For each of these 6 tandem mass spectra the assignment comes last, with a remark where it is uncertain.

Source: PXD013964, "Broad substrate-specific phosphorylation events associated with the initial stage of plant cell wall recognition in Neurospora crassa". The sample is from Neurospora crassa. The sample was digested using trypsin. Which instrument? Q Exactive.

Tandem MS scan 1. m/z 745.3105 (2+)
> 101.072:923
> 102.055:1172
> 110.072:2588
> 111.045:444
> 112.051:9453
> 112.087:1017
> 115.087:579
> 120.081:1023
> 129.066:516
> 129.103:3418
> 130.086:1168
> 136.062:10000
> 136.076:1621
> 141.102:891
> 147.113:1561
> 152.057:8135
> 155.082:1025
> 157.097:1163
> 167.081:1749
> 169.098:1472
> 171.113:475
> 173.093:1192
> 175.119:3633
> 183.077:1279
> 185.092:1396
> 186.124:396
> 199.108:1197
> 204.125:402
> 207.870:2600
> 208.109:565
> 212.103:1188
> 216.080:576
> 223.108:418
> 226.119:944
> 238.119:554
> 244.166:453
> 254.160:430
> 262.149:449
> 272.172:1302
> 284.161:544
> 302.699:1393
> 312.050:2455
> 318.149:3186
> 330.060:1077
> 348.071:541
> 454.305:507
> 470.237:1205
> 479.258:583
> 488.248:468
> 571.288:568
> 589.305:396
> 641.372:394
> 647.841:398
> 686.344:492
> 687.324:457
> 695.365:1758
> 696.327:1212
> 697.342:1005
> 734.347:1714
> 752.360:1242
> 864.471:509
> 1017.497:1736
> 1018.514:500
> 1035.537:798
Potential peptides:
#1 EASS[Phospho]PSVYTPESR, probability 30%
#2 EASSPSVYT[Phospho]PESR, probability 30%
#3 EASSPS[Phospho]VYTPESR, probability 20%
#4 EAS[Phospho]SPSVYTPESR, probability 5%
The site of the modification is ambiguous.
Organism: Neurospora crassa
Observed mass: 1488.606 Da
Peak identities for the first candidate: 175.119: y1, 262.149: y2, 488.248: y4, 589.305: y5, 752.360: y6, 470.237: y4-H2O, 571.288: y5-H2O, 734.347: y6-H2O, 1017.497: y9-H2O, 183.077: b2-H2O, 102.055: a1, 173.093: a2, 696.327: parent-H3PO4²⁺, 112.087: R-NH3 immonium, 136.076: Y immonium

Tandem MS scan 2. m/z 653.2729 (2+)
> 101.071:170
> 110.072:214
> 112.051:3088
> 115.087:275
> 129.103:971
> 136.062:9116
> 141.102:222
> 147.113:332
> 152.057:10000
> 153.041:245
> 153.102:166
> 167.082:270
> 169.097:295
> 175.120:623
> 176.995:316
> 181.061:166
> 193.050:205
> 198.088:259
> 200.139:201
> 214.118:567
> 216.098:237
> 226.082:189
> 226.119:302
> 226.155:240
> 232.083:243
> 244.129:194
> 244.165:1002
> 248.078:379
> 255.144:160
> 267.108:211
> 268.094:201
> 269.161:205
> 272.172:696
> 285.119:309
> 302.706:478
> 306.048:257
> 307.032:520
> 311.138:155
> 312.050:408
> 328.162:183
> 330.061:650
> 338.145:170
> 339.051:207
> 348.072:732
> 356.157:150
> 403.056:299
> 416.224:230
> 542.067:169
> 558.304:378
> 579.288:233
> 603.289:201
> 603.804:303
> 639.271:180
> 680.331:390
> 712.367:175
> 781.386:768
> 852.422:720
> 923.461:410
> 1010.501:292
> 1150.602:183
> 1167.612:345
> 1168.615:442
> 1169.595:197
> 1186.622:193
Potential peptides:
#1 S[Phospho]QSAATTYSGPR, probability 60%
#2 SQS[Phospho]AATTYSGPR, probability 30%
The site of the modification is ambiguous.
Organism: Neurospora crassa
Observed mass: 1304.531 Da
Peak identities for the first candidate: 175.120: y1, 272.172: y2, 416.224: y4, 579.288: y5, 680.331: y6, 781.386: y7, 852.422: y8, 923.461: y9, 1010.501: y10, 255.144: y2-NH3, 198.088: b2-H3PO4, 285.119: b3-H3PO4, 356.157: b4-H3PO4, 101.071: Q immonium

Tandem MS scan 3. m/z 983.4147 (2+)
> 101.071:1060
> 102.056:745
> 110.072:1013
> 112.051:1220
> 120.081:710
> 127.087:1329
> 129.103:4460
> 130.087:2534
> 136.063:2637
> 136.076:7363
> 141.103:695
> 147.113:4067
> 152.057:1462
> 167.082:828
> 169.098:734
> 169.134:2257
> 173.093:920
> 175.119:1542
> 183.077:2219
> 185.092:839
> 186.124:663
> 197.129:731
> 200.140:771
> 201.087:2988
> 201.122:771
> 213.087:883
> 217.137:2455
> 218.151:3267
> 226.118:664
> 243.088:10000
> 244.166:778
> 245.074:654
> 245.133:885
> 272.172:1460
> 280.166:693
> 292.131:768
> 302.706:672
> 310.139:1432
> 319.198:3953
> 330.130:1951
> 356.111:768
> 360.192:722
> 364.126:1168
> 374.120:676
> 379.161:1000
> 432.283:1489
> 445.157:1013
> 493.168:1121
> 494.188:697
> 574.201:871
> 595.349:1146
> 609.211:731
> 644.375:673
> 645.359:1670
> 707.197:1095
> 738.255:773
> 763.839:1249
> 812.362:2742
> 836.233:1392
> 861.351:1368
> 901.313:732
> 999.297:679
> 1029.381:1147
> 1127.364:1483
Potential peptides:
#1 IMPPDS[Phospho]DDEYQYLTAK, probability 90%
Matched intensity: 42%
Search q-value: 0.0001
Organism: Neurospora crassa
Observed mass: 1964.815 Da
Peak identities: 147.113: y1, 218.151: y2, 319.198: y3, 432.283: y4, 595.349: y5, 861.351: y14²⁺, 245.133: b2, 129.103: y1-H2O, 130.087: y1-NH3, 200.140: y2-H2O, 201.122: y2-NH3, 763.839: y13-H3PO4²⁺, 812.362: y14-H3PO4²⁺, 217.137: a2, 310.139: internal PPD, 707.197: internal PPDS[Phospho]DD, 101.071: Q immonium, 102.056: E immonium, 136.076: Y immonium

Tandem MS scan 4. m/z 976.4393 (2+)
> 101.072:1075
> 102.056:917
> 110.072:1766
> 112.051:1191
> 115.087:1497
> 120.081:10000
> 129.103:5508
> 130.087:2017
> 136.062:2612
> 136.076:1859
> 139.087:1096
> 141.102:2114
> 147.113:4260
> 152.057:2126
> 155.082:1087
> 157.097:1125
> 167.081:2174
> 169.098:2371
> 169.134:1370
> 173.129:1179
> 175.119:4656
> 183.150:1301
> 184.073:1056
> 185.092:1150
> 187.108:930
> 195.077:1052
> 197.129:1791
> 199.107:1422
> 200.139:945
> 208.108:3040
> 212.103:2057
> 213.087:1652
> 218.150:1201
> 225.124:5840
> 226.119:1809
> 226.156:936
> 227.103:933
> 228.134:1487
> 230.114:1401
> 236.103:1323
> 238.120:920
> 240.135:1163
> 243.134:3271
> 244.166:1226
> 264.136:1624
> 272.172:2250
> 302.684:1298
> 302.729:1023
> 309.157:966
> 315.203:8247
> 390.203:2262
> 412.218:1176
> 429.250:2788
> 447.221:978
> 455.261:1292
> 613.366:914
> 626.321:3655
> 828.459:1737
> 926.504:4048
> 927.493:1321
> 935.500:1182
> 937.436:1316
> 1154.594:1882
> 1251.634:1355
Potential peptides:
#1 [Acetyl]-SLFGSS[Phospho]PPNDGSAALNPAK, probability 80%
#2 [Acetyl]-SLFGS[Phospho]SPPNDGSAALNPAK, probability 15%
The site of the modification is ambiguous.
Organism: Neurospora crassa
Observed mass: 1950.864 Da
Peak identities for the first candidate: 147.113: y1, 218.150: y2, 315.203: y3, 429.250: y4, 613.366: y6, 828.459: y9, 1251.634: y13, 626.321: y13²⁺, 243.134: b2, 390.203: b3, 447.221: b4, 129.103: y1-H2O, 130.087: y1-NH3, 200.139: y2-H2O, 412.218: y4-NH3, 225.124: b2-H2O, 102.056: a1, 141.102: internal PA-CO, 169.098: internal PA, 212.103: internal PN, 228.134: internal LN, 230.114: internal SAA, 309.157: internal PPN, 120.081: F immonium

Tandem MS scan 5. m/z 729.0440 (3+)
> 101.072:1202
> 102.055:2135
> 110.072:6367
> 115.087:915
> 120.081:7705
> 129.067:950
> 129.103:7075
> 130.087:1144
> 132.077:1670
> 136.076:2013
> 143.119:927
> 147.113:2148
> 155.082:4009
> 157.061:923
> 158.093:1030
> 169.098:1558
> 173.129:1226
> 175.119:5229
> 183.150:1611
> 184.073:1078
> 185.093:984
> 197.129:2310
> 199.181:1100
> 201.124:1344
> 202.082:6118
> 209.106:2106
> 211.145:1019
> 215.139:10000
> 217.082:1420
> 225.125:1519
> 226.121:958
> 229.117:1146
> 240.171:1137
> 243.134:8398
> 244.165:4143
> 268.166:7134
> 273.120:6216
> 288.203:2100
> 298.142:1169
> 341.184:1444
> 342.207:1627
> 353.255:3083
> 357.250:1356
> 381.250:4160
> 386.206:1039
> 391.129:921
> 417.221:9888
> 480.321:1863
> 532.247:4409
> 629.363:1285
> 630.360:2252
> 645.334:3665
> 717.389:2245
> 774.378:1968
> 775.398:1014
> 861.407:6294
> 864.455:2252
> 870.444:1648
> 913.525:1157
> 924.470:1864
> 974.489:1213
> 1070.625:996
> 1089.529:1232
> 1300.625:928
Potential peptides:
#1 EIVPGLIVGGM[Oxidation]ELSEIDGANR, probability 90%
Matched intensity: 42%
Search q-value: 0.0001
Organism: Neurospora crassa
Observed mass: 2184.110 Da
Peak identities: 175.119: y1, 417.221: y4, 532.247: y5, 645.334: y6, 774.378: y7, 861.407: y8, 974.489: y9, 243.134: b2, 342.207: b3, 158.093: y1-NH3, 225.125: b2-H2O, 102.055: a1, 215.139: a2, 268.166: internal PGL, 381.250: internal PGLI, 391.129: internal GGM[Oxidation]E, 480.321: internal PGLIV

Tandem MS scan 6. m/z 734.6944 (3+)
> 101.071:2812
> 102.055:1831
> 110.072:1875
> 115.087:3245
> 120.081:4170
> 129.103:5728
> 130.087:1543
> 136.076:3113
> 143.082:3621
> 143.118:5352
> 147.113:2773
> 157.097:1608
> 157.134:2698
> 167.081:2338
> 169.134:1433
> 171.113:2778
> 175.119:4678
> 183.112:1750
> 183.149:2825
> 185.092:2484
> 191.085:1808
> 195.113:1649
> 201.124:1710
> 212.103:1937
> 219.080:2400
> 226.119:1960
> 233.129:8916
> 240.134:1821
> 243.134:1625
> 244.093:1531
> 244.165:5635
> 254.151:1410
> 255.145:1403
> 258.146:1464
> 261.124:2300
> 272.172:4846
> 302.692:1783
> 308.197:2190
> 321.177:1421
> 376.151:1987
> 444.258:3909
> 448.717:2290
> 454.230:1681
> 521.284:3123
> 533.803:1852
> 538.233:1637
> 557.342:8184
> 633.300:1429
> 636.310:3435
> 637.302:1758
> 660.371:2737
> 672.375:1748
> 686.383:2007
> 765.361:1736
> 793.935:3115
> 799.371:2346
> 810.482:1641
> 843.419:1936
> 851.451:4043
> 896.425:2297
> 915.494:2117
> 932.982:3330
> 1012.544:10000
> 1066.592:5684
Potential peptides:
#1 AAPYDTRPPS[Phospho]PPTVDIPATR, probability 80%
#2 AAPYDT[Phospho]RPPSPPTVDIPATR, probability 10%
The site of the modification is ambiguous.
Organism: Neurospora crassa
Observed mass: 2201.061 Da
Peak identities for the first candidate: 175.119: y1, 444.258: y4, 557.342: y5, 672.375: y6, 1066.592: y10, 533.803: y10²⁺, 143.082: b2, 240.134: b3, 793.935: y15-H3PO4²⁺, 851.451: y16-H3PO4²⁺, 932.982: y17-H3PO4²⁺, 115.087: a2, 376.151: internal PYD, 633.300: internal PYDTR, 136.076: Y immonium